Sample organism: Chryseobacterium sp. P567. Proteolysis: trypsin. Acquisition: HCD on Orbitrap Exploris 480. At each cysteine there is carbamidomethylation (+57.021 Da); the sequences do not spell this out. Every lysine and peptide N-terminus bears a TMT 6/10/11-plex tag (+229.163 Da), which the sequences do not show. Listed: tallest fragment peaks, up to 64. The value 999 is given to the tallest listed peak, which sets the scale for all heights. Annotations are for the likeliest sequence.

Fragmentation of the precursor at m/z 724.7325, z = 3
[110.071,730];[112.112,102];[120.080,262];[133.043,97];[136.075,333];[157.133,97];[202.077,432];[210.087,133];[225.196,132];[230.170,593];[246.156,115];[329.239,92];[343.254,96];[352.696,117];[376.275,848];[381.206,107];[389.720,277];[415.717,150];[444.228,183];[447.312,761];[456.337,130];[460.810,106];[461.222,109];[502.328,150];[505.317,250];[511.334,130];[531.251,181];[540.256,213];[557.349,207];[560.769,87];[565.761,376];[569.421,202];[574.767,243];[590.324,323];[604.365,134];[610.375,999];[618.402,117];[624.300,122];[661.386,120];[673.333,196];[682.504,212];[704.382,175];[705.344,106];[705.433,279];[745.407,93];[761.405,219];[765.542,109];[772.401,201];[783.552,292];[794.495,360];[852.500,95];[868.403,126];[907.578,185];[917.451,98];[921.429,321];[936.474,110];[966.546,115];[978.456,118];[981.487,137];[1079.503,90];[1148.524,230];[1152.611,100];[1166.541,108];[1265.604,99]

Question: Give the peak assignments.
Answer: 376.275 is y1 +K | 447.312 is y2 +A | 610.375 is y3 +Y | 794.495 is y5 +AI | 907.578 is y6 +L | 329.239 is b1 +V | 557.349 is b3 +LD | 704.382 is b4 +M[+15.9949] | 761.405 is b5 +G | 921.429 is b6 +C | 978.456 is b7 +G | 1079.503 is b8 +T | 1166.541 is b9 +S | 1265.604 is b10 +V | 1148.524 is b9-H2O | 133.043 is C(cam) immonium | 136.075 is Y immonium | 230.170 is tag ion

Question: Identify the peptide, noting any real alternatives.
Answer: VLDM[+15.9949]GCGTSVLAIYAK [confident]

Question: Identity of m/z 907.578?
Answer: m/z 907.578 is labelled y6, which refers to the last 6 residues (LAIYAK), charge 1+.

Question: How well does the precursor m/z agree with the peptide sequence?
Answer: Calculated m/z 724.7318 implies an error of +1.0 ppm.